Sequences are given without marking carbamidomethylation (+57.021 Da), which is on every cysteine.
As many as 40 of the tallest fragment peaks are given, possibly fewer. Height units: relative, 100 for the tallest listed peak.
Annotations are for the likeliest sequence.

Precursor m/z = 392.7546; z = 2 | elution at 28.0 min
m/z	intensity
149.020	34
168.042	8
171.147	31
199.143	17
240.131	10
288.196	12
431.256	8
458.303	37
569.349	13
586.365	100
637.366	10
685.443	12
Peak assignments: y4 = 458.30, y5 +Q = 586.37, y6 +V = 685.44, b2 +VV = 199.14, y5-NH3 = 569.35, a2 = 171.15
Peptide call: VVQIGIR (confidence 98%)
Chemical formula: C35H65N11O9
Monoisotopic mass: 783.4967 Da
Cleavages seen: 3 of 6
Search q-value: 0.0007
Protein: Guanidino acid hydrolase, mitochondrial (Agmat, A2AS89)
Organism: Mus musculus
Neutral mass: 783.495 Da

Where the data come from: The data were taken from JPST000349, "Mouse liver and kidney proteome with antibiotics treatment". In terms of species, the sample is from Mus musculus. The study asks how dysbiosis (altered gut flora, for example after antibiotic treatment) changes protein levels in mouse liver and kidney, focusing on drug-metabolizing enzymes and transporters relevant to pharmacokinetics. Experimental condition: material: liver. The digesting enzyme was trypsin. Run on TripleTOF 5600.